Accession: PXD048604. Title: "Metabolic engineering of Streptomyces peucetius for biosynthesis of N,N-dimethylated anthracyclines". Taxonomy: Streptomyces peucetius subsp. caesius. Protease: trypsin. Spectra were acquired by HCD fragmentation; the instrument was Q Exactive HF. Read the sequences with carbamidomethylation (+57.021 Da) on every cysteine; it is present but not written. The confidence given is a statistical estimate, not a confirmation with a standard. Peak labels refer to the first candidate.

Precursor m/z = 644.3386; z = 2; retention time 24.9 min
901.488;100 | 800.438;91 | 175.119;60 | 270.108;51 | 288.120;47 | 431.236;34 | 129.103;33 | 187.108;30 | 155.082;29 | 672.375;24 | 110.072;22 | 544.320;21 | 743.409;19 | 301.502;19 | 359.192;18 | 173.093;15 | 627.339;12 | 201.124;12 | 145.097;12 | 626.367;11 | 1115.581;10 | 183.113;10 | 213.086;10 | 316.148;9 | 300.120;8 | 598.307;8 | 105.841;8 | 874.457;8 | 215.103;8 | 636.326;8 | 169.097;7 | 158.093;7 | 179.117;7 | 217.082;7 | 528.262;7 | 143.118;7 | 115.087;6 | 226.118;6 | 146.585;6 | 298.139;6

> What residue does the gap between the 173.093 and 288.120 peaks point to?
They sit 115.027 apart, and that matches aspartate (D) (residue mass 115.027).

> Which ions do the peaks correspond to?
y1 at 175.12 | y4 at 431.24 | y5 at 544.32 | y6 at 672.38 | y7 at 743.41 | y8 at 800.44 | y9 at 901.49 | y11 at 1115.58 | b2 at 173.09 | b3 at 288.12 | y1-NH3 at 158.09 | b2-H2O at 155.08 | b3-H2O at 270.11 | a2 at 145.10 | internal VT-H2O at 183.11 | internal DV-CO at 187.11 | internal VT at 201.12 | internal DV at 215.10 | internal TD at 217.08 | internal TDV-H2O at 298.14 | internal TDV at 316.15

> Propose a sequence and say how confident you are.
ATDVTGAQLGAQR, 99%

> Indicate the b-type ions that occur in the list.
b2 and b3.

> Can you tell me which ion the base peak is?
The signal at m/z 901.488 corresponds to y9, namely the last 9 residues (TGAQLGAQR), charge 1+.

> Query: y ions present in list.
y1, y4, y5, y6, y7, y8, y9 and y11.